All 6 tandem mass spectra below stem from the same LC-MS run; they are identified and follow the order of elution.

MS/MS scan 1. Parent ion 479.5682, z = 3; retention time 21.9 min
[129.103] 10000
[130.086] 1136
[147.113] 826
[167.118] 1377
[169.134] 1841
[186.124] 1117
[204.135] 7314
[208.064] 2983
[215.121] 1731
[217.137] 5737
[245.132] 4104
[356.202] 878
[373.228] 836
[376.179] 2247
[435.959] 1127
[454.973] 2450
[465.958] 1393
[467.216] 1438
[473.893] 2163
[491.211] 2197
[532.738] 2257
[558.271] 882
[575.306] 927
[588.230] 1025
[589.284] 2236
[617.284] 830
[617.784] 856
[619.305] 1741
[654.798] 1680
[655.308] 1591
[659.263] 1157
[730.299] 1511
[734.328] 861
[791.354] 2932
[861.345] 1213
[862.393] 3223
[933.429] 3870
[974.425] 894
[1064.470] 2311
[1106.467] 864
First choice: KMLMAAGDKDGDGK
Probability: 99%
PTMs: none
Formula: C58H101N17O21S2
Calculated mass: 1435.6799 Da
Cleavages seen: 12 of 13
Species: Homo sapiens
Neutral mass: 1435.683 Da
Annotation:
mz,ion
147.113,y1
204.135,y2
376.179,y4
491.211,y5
619.305,y6
734.328,y7
791.354,y8
862.393,y9
933.429,y10
467.216,y10 2+
1064.470,y11
532.738,y11 2+
589.284,y12 2+
654.798,y13 2+
373.228,b3
575.306,b5
617.284,b12 2+
129.103,y1-H2O
130.086,y1-NH3
186.124,y2-H2O
356.202,b3-NH3
473.893,p-NH3 3+
217.137,int. ML-CO
245.132,int. ML
617.784,b12 2+ 13C

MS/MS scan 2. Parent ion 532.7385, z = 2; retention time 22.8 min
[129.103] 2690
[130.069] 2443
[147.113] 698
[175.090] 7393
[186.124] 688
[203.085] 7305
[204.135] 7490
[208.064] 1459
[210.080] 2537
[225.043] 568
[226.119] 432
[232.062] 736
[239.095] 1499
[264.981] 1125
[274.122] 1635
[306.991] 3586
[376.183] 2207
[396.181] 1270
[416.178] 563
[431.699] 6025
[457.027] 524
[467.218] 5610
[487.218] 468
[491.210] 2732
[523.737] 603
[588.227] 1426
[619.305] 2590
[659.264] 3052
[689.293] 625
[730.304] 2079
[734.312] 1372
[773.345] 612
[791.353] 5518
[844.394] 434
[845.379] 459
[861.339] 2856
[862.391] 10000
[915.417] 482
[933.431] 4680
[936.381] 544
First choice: MAAGDKDGDGK
Probability: 99%
PTMs: none
Formula: C41H69N13O18S
Calculated mass: 1063.4604 Da
Cleavages seen: 8 of 10
Species: Homo sapiens
Neutral mass: 1063.462 Da
Annotation:
mz,ion
147.113,y1
204.135,y2
376.183,y4
491.210,y5
619.305,y6
791.353,y8
396.181,y8 2+
862.391,y9
431.699,y9 2+
933.431,y10
467.218,y10 2+
203.085,b2
274.122,b3
689.293,b7
861.339,b9
129.103,y1-H2O
186.124,y2-H2O
773.345,y8-H2O
915.417,y10-H2O
175.090,a2
523.737,p-H2O 2+
416.178,int. GDKD

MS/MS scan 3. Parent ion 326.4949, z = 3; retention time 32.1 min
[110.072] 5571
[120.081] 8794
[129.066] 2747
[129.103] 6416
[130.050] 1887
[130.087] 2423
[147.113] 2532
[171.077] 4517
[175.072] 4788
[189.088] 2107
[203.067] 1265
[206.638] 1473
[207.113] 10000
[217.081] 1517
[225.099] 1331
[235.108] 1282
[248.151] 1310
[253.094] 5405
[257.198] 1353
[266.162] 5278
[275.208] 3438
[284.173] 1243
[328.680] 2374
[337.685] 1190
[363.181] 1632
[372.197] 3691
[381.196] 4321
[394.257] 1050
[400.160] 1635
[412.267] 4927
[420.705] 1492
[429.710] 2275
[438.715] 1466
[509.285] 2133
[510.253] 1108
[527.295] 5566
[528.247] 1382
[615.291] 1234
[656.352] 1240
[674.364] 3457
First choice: TDSFDHKK
Probability: 99%
PTMs: none
Formula: C42H64N12O15
Calculated mass: 976.4614 Da
Cleavages seen: 7 of 7
Species: Homo sapiens
Neutral mass: 976.463 Da
Annotation:
mz,ion
147.113,y1
275.208,y2
412.267,y3
206.638,y3 2+
527.295,y4
674.364,y5
337.685,y5 2+
438.715,y7 2+
217.081,b2
129.103,y1-H2O
130.087,y1-NH3
257.198,y2-H2O
394.257,y3-H2O
509.285,y4-H2O
656.352,y5-H2O
328.680,y5-H2O 2+
372.197,y6-H2O 2+
429.710,y7-H2O 2+
189.088,a2
175.072,int. DS-CO
203.067,int. DS
207.113,int. SF-CO
225.099,int. DH-CO
235.108,int. SF
253.094,int. DH
266.162,int. HK
400.160,int. FDH
110.072,Imm-H
120.081,Imm-F

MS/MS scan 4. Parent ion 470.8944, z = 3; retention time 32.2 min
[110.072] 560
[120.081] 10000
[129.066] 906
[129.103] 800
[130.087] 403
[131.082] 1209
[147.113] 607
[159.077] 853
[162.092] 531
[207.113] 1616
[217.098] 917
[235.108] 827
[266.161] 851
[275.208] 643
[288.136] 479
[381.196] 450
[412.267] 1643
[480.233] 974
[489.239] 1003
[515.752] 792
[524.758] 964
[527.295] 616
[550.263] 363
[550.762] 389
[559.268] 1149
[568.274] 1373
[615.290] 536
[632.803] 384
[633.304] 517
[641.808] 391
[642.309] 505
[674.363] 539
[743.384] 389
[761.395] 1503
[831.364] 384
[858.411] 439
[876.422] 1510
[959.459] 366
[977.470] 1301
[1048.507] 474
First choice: GAFSATDSFDHKK
Probability: 99%
PTMs: none
Formula: C62H91N17O21
Calculated mass: 1409.6575 Da
Cleavages seen: 11 of 12
Species: Homo sapiens
Neutral mass: 1409.661 Da
Annotation:
mz,ion
147.113,y1
275.208,y2
412.267,y3
527.295,y4
674.363,y5
761.395,y6
876.422,y7
977.470,y8
489.239,y8 2+
1048.507,y9
524.758,y9 2+
568.274,y10 2+
641.808,y11 2+
129.066,b2
129.103,y1-H2O
130.087,y1-NH3
743.384,y6-H2O
858.411,y7-H2O
959.459,y8-H2O
480.233,y8-H2O 2+
515.752,y9-H2O 2+
559.268,y10-H2O 2+
632.803,y11-H2O 2+
131.082,int. SA-CO
159.077,int. SA
207.113,int. FS-CO
217.098,int. FS-H2O
235.108,int. FS
266.161,int. HK
110.072,Imm-H
120.081,Imm-F
633.304,y11-H2O 2+ 13C
642.309,y11 2+ 13C

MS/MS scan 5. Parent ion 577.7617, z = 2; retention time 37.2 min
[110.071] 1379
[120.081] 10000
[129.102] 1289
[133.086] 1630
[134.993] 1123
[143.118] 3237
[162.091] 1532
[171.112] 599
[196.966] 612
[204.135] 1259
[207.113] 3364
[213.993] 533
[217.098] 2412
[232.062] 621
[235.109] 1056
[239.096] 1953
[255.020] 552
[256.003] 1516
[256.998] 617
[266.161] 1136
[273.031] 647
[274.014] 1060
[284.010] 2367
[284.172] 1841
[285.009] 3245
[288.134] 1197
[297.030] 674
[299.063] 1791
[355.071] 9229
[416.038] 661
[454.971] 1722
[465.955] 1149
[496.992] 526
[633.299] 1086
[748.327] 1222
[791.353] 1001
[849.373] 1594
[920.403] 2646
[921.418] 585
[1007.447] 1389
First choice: FSATDSFDHK
Probability: 99%
PTMs: none
Formula: C51H71N13O18
Calculated mass: 1153.5040 Da
Cleavages seen: 6 of 9
Species: Homo sapiens
Neutral mass: 1153.509 Da
Annotation:
mz,ion
284.172,y2
633.299,y5
748.327,y6
849.373,y7
920.403,y8
1007.447,y9
235.109,b2
129.102,y1-H2O
266.161,y2-H2O
217.098,b2-H2O
288.134,b3-H2O
207.113,a2
110.071,Imm-H
120.081,Imm-F

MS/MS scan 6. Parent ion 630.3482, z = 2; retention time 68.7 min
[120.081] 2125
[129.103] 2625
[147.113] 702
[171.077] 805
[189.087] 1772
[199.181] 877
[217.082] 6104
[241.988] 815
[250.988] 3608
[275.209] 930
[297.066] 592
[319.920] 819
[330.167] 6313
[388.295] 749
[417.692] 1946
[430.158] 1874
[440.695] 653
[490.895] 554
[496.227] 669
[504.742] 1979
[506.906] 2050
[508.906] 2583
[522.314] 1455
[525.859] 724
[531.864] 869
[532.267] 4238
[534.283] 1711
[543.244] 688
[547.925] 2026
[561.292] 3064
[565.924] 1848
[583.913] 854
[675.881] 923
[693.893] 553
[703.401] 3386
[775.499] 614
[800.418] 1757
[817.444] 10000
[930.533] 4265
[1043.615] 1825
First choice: TDLLNAEDIKK
Probability: 99%
PTMs: none
Formula: C54H94N14O20
Calculated mass: 1258.6769 Da
Cleavages seen: 7 of 10
Species: Homo sapiens
Neutral mass: 1258.682 Da
Annotation:
mz,ion
147.113,y1
275.209,y2
388.295,y3
703.401,y6
817.444,y7
930.533,y8
1043.615,y9
522.314,y9 2+
217.082,b2
330.167,b3
129.103,y1-H2O
800.418,y7-NH3
189.087,a2
430.158,int. NAED

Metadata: The sample derives from Homo sapiens. The method of fragmentation was HCD.